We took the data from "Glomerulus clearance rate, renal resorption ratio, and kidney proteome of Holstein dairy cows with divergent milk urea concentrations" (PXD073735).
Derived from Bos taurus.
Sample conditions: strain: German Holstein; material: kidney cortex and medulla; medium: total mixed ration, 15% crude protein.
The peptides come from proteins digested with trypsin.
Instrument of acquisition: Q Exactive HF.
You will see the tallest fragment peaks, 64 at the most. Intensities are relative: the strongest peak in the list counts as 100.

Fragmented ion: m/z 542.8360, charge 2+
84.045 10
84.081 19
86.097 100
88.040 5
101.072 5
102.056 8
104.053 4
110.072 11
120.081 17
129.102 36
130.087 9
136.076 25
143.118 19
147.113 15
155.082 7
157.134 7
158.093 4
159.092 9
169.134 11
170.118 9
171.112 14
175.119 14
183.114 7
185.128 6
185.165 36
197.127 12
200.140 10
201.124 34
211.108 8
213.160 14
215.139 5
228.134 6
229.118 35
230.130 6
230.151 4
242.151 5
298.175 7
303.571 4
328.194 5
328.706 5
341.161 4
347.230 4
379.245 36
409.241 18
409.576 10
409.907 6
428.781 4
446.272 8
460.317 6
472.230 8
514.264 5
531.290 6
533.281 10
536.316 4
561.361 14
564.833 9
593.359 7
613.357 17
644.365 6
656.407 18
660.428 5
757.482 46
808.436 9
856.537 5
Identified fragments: 147.113 [y1]; 347.230 [y3]; 460.317 [y4]; 561.361 [y5]; 660.428 [y6]; 757.482 [y7]; 379.245 [y7^2]; 428.781 [y8^2]; 229.118 [b2]; 129.102 [y1-18]; 130.087 [y1-17]; 211.108 [b2-18]; 102.056 [a1]; 201.124 [a2]; 298.175 [int PVT]; 84.045 [imm(E-18)]; 84.081 [imm(K-17)]; 86.097 [imm(L/I)]
Likeliest peptide: EVVPVTITVK
Confidence: 0.99
Modified residues: none
Calculated monoisotopic mass: 1083.6540 Da
Precursor error: +3.2 ppm
Explained intensity: 48%
Bonds covered: 7 of 9
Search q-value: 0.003
Protein match: Acetyl-CoA acetyltransferase, mitochondrial (ACAT1, Q29RZ0)
Residues: 229-238
Measured neutral mass: 1083.657 Da